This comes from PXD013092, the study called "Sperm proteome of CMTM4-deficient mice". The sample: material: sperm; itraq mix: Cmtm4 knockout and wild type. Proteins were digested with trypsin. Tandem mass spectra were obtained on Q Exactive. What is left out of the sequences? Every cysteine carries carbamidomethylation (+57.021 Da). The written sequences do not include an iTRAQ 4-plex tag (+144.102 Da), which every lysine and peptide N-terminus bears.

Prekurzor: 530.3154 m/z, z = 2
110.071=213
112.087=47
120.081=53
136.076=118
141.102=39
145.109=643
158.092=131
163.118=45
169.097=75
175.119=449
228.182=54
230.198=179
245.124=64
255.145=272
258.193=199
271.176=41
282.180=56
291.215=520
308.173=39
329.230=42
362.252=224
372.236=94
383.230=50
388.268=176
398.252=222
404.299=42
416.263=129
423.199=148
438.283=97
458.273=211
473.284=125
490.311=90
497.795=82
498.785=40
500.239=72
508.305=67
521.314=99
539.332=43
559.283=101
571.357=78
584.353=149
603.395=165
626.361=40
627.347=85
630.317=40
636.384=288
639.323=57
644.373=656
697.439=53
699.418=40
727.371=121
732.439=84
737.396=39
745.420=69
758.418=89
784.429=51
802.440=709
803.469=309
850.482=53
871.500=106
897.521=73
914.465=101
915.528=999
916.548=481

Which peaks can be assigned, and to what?
175.119 (y1 +R), 644.373 (y6), 745.420 (y7 +T), 802.440 (y8 +G), 258.193 (b1 +L), 416.263 (b3 +GT), 584.353 (b5 +PA), 697.439 (b6 +L), 158.092 (y1-NH3), 245.124 (y2-NH3), 458.273 (y4-H2O), 626.361 (y6-H2O), 627.347 (y6-NH3), 784.429 (y8-H2O), 398.252 (b3-H2O), 230.198 (a1), 388.268 (a3), 521.314 (parent-H2O++), 282.180 (int. PAL), 383.230 (int. TPAL), 112.087 (imm. R-NH3), 145.109 (tag ion)

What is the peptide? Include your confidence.
LGTPALTSR [99%]

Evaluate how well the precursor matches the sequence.
Theoretical m/z 530.3176; mass error -4.1 ppm.

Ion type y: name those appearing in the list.
y1, y6, y7 and y8.